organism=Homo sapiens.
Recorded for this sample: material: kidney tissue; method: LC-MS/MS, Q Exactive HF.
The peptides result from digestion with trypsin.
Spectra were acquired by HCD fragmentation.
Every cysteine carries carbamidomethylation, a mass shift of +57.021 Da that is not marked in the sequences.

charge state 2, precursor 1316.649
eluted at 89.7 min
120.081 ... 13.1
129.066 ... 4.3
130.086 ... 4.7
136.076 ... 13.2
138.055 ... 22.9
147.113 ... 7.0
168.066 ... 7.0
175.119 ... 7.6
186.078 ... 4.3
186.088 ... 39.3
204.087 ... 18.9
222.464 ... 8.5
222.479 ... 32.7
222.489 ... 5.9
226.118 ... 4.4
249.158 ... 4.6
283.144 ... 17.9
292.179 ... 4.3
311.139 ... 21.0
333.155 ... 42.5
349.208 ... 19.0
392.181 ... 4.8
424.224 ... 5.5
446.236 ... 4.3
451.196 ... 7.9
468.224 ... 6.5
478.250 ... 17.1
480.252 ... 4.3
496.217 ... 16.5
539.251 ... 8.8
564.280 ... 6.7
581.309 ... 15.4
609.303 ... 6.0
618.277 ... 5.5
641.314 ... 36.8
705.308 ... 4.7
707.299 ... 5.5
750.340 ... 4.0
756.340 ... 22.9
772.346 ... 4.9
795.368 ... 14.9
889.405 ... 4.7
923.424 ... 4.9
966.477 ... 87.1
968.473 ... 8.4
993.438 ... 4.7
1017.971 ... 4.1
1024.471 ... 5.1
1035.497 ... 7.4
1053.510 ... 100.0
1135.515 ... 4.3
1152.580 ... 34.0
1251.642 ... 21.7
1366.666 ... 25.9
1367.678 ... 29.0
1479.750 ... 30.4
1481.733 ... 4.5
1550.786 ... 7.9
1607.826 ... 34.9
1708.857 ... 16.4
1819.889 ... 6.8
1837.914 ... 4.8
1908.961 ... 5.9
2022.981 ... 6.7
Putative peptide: GQFYLDAQTGALDVVSPLDYETTK selected as M+1, 90%
PTMs: none | Formula: C118H179N27O41 | Share of listed intensity explained: 80% | Protein: Cadherin EGF LAG seven-pass G-type receptor 2 (CELSR2, Q9HCU4) | Residues: 445-468
Fragment annotation: [(1053.510, "y9"), (966.477, "y8"), (333.155, "b3"), (186.088, "b2"), (641.314, "y5"), (1607.826, "y15"), (1152.580, "y10"), (1479.750, "y13"), (1367.678, "y12 iso1"), (1366.666, "y12"), (756.340, "y6"), (1251.642, "y11"), (311.139, "int(FY)"), (349.208, "y3"), (283.144, "int(FY-CO)"), (478.250, "y4"), (496.217, "b4"), (1708.857, "y16"), (581.309, "a5"), (795.368, "b7"), (136.076, "imm(Y)"), (120.081, "imm(F)"), (539.251, "int(FYLD)"), (1550.786, "y14"), (1035.497, "y9-H2O"), (147.113, "y1"), (1819.889, "y17-NH3"), (2022.981, "y19"), (468.224, "a4"), (609.303, "b5"), (424.224, "int(FYL)"), (707.299, "b6-NH3"), (618.277, "int(PLDYE)"), (1024.471, "b9"), (923.424, "b8"), (392.181, "int(YLD)"), (130.086, "y1-NH3"), (1135.515, "b11-NH3"), (129.066, "int(GA)")]